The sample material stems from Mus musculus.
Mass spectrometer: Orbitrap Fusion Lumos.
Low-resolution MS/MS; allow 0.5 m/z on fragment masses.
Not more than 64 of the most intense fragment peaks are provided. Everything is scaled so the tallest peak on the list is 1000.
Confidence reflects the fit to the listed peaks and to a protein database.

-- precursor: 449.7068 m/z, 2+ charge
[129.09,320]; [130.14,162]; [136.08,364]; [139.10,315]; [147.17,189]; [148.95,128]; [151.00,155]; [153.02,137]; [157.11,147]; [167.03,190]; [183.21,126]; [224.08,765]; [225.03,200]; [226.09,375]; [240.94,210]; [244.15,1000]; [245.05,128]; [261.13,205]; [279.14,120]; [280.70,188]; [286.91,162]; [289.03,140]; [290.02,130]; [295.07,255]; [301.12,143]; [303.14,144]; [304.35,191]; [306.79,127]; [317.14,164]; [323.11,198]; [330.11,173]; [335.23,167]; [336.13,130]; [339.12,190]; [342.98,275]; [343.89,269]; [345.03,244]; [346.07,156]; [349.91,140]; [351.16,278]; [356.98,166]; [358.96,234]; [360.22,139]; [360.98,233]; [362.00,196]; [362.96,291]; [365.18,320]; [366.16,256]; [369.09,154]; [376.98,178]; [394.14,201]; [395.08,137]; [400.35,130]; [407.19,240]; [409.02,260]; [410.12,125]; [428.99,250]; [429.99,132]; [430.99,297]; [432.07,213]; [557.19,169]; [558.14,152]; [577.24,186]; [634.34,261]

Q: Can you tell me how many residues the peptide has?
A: Its length is 8 residues.

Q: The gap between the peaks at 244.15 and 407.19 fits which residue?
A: With a residue mass of 163.06, tyrosine (Y) matches the gap of 163.04.

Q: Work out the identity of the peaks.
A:
147.17,y(1)
244.15,y(2)
407.19,y(3)
577.24,y(5)
634.34,y(6)
129.09,y(1)-H2O
226.09,y(2)-H2O
167.03,b(2)-H3PO4
224.08,b(3)-H3PO4
295.07,b(4)-H3PO4
394.14,b(5)-H3PO4
557.19,b(6)-H3PO4
136.08,imm Y

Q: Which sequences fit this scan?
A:
* S[+79.9663]PGAVYPK: confident, 99%

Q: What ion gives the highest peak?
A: m/z 244.15: y(2), the last 2 residues (PK), charge 1+.

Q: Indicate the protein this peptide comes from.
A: CD2-associated protein (Cd2ap, Q9JLQ0), residues 404 to 411.